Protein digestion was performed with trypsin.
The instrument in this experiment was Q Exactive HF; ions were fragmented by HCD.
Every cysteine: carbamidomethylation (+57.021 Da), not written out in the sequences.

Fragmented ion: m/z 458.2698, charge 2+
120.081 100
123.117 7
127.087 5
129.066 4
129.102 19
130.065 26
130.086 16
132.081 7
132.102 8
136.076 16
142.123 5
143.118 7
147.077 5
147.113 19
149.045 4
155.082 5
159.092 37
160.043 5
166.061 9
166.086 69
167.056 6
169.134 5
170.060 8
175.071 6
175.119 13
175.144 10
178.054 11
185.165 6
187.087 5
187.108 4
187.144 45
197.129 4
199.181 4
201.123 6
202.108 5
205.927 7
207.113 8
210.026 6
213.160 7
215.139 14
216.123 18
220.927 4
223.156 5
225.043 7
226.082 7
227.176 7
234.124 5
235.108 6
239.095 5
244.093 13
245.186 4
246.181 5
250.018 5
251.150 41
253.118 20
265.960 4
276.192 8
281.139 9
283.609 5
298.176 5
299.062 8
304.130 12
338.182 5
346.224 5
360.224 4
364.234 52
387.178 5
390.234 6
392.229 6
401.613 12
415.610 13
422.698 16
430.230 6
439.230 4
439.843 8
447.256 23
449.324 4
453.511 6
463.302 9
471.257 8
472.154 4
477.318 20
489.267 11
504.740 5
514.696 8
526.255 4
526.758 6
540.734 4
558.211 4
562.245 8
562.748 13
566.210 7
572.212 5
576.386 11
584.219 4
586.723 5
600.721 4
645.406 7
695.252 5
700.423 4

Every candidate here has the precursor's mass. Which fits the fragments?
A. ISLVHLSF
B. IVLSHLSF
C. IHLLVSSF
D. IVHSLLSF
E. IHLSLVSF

C. Totals of matched b and y ions: 3 for A, 3 for B, 6 for C, 3 for D and 4 for E.

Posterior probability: 99%
Fragment annotation: 120.081: imm F; 166.086: y1; 223.156: a2; 235.108: y2-H2O; 251.150: b2; 253.118: y2; 346.224: b3-H2O; 364.234: b3; 449.324: a4; 463.302: int(HLLV); 477.318: b4; 576.386: b5; 645.406: b6-H2O